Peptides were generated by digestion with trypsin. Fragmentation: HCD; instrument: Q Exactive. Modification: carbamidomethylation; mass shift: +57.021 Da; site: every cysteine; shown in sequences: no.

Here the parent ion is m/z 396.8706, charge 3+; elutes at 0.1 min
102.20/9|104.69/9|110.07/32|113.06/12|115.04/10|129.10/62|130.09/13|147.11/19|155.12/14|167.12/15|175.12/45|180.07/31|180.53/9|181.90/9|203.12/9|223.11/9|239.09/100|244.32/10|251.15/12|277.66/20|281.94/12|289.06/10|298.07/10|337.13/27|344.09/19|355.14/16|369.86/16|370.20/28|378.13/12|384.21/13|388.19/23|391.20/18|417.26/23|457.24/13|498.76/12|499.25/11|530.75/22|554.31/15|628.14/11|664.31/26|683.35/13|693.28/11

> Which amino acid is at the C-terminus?
Arginine, i.e. R.

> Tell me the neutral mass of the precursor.
1187.590 Da, obtained as 3 × (m/z − 1.00728).

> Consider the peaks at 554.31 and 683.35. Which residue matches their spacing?
gap=129.04; residue=glutamate (E); residue mass=129.04

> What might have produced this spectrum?
KM[Oxidation]VMEHNKR
Estimated probability: 0.85
Not ruled out: KMVM[Oxidation]EHNKR, 0.15
Same sequence; the site is what is uncertain.

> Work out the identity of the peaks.
immonium H (110.07), y1 (175.12), y4(2+) (277.66), precursor-NH3(3+) (391.20), y3 (417.26), y7(2+) (457.24), y8(2+) (530.75), y4 (554.31), y5 (683.35)

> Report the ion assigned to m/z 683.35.
m/z 683.35 is y5: the last 5 residues (EHNKR), charge 1+.

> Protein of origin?
Cystein proteinase inhibitor protein salarin (salarin, Q70SU8), residues 303 to 311.

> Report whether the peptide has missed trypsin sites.
Missed cleavages: 2; C-terminal to K1 and K8.